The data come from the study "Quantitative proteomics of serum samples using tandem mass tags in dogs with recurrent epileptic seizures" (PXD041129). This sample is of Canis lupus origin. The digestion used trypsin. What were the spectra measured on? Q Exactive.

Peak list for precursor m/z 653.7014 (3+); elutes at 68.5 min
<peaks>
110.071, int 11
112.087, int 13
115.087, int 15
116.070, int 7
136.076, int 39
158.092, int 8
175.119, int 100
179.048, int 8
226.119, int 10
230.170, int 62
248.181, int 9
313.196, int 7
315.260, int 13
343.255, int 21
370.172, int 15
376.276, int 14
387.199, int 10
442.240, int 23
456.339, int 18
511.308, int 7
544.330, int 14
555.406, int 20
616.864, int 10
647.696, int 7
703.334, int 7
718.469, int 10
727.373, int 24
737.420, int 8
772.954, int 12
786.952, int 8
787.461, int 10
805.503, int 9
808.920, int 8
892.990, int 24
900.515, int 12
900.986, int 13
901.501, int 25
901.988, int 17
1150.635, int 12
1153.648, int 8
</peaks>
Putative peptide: [TMT6plex]-LLVYSVGDRPSGVPDR
Assignment confidence: firm, 99%
Molecular formula: C84[13C]4H144N23[15N]O26
Calculated mass: 1958.0788 Da
Matched intensity: 68%
Order not fixed by the main ion series: V6-D8, P10-G12, P14-D15
Identified fragments:
<peaks>
110.071, int 11 ?
112.087, int 13 immonium R-NH3
115.087, int 15 ?
116.070, int 7 ?
136.076, int 39 immonium Y
158.092, int 8 y1-NH3
175.119, int 100 y1
179.048, int 8 ?
226.119, int 10 ?
230.170, int 62 cleaved tag
248.181, int 9 ?
313.196, int 7 ?
315.260, int 13 a1
343.255, int 21 b1
370.172, int 15 y3-NH3
376.276, int 14 ?
387.199, int 10 y3
442.240, int 23 y8++
456.339, int 18 b2
511.308, int 7 ?
544.330, int 14 ?
555.406, int 20 b3
616.864, int 10 b9++
647.696, int 7 parent-H2O+++
703.334, int 7 ?
718.469, int 10 b4
727.373, int 24 y7
737.420, int 8 b12++
772.954, int 12 ?
786.952, int 8 b13++
787.461, int 10 ?
805.503, int 9 b5
808.920, int 8 y15++
892.990, int 24 b15++
900.515, int 12 ?
900.986, int 13 ?
901.501, int 25 ?
901.988, int 17 ?
1150.635, int 12 ?
1153.648, int 8 ?
</peaks>